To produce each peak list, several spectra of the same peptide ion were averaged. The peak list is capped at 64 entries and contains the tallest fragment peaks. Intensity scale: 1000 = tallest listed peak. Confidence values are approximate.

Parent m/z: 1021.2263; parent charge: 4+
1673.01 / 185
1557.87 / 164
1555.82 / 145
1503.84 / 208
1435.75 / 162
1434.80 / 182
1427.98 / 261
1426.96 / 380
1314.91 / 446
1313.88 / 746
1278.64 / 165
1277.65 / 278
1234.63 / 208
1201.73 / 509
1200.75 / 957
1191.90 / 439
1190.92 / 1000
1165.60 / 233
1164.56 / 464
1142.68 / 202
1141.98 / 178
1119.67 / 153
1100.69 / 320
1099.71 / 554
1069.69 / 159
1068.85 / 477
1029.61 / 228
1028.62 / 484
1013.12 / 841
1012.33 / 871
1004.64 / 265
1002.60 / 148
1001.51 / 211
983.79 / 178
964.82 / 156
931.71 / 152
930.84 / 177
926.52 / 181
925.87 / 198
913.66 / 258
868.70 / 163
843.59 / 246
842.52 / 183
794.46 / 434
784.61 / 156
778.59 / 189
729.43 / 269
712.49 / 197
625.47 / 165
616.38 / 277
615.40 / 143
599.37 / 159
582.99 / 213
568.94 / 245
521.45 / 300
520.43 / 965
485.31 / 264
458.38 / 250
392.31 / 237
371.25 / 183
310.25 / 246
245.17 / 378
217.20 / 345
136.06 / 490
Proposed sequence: ADVIM[Oxidation]HC[Carbamidomethyl]TGYLYDFPFLGDDSTITVDDNRVDPLYK
Chance of being right: 99%
Modified residues: oxidation on M5 and carbamidomethylation on C7; Chemical formula: C182H269N43O60S2; Calculated mass: 4080.8761 Da; Matched intensity: 42%; Cleavages seen: 16 of 34; Residues the ladder does not order: A1-G9, Y12-D13, S21-I23, T24-V25, N28-D31, P32-L33, Y34-K35
Fragment matches: y2 +YK (310.25), y4 +PL (520.43), y8 (1004.64), y9 +D (1119.67), y10 +D (1234.63), y12 +TV (1434.80), y15^2 +STI (868.70), y17^2 +DD (983.79), y18^2 +G (1012.33), y19^2 +L (1068.85), y20^2 +F (1141.98), y21^2 +P (1190.92), y21^3 (794.46), b9 (1001.51), b10 +Y (1164.56), b10^2 (582.99), b11 +L (1277.65), b13 +YD (1555.82), b13^2 (778.59), a4 (371.25), Y immonium (136.06), y4 M+1 (521.45), b9 M+1 (1002.60), b10 M+1 (1165.60), b11 M+1 (1278.64), y12 M+1 (1435.75)

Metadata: The sample was obtained from Zea mays. Fragmentation used: HCD. MS2 resolution: low (0.5 m/z tolerance).